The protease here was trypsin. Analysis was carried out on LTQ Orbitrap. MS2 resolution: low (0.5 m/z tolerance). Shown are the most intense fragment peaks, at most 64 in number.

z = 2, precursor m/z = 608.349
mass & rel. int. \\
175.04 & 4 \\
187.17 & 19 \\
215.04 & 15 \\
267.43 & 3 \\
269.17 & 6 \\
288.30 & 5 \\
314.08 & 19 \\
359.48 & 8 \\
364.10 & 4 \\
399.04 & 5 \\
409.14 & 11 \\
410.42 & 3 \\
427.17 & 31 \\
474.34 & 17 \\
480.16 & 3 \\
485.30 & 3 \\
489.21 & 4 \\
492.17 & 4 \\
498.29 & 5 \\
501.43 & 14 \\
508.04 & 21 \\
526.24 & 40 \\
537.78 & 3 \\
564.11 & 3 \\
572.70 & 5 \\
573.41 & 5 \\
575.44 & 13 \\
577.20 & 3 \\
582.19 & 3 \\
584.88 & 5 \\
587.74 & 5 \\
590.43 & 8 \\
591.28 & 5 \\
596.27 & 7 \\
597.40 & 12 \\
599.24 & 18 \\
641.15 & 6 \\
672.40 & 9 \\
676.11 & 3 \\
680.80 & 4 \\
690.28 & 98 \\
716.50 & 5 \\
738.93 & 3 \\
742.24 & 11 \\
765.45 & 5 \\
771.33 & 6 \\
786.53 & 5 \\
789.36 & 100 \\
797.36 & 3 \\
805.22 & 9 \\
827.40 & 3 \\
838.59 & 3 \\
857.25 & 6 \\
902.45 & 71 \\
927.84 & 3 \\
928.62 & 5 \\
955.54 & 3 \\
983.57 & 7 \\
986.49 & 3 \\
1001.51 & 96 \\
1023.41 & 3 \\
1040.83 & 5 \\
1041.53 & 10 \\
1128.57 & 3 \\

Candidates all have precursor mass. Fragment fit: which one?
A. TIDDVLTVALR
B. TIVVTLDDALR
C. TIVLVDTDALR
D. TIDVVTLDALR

Selected: C, TIVLVDTDALR. In terms of matched b and y ions, the counts are 11 for A, 13 for B, 19 for C and 12 for D.

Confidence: high
Peak annotations: 789.36 is y7 | 690.28 is y6 | 1001.51 is y9 | 902.45 is y8 | 526.24 is b5 | 427.17 is b4 | 314.08 is b3 | 187.17 is a2 | 599.24 is p-H2O^2 | 474.34 is y4 | 215.04 is b2 | 501.43 is y9^2 | 575.44 is y5 | 409.14 is b4-H2O | 742.24 is b7 | 1041.53 is b10 | 672.40 is y6-H2O | 359.48 is y3 | 983.57 is y9-H2O | 771.33 is y7-H2O | 928.62 is b9 | 498.29 is a5 | 175.04 is y1 | 1023.41 is b10-H2O